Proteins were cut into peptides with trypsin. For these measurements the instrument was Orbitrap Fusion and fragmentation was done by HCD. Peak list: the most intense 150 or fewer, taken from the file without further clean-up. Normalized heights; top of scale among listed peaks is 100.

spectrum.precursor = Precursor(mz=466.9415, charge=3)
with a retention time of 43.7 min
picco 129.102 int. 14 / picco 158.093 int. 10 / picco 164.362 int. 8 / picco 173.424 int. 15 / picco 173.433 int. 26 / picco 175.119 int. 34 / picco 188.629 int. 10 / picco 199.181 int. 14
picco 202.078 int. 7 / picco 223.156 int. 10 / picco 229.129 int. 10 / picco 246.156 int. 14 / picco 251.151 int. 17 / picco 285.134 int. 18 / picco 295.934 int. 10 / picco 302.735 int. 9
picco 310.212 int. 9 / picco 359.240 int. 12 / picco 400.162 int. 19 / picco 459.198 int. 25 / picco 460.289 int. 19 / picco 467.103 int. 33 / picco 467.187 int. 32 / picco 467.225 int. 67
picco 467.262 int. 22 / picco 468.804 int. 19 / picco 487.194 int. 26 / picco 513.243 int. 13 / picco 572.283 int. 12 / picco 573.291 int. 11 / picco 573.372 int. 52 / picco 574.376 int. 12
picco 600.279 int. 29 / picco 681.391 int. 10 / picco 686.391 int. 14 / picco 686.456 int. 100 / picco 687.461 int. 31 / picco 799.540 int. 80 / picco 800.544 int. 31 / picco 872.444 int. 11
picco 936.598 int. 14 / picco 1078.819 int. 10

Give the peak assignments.
175.119: y1, 246.156: y2, 359.240: y3, 460.289: y4, 573.372: y5, 686.456: y6, 799.540: y7, 936.598: y8, 468.804: y8²⁺, 600.279: b5, 158.093: y1-NH3, 229.129: y2-NH3, 572.283: a5, 223.156: HL-CO internal, 251.151: HL internal, 285.134: FH internal, 400.162: DFH internal, 487.194: SDFH internal, 513.243: DFHL internal, 574.376: y5 13C, 687.461: y6 13C, 800.544: y7 13C

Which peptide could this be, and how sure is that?
ISDFHLLLTLAR
Chance of being right: 0.99

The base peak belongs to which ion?
The signal at m/z 686.456 is annotated y6: the last 6 residues (LLTLAR), charge 1+.

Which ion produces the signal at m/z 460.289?
The m/z 460.289 peak is y4, meaning the last 4 residues (TLAR), charge 1+.

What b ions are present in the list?
b5.

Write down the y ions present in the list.
y1, y2, y3, y4, y5, y6, y7 and y8.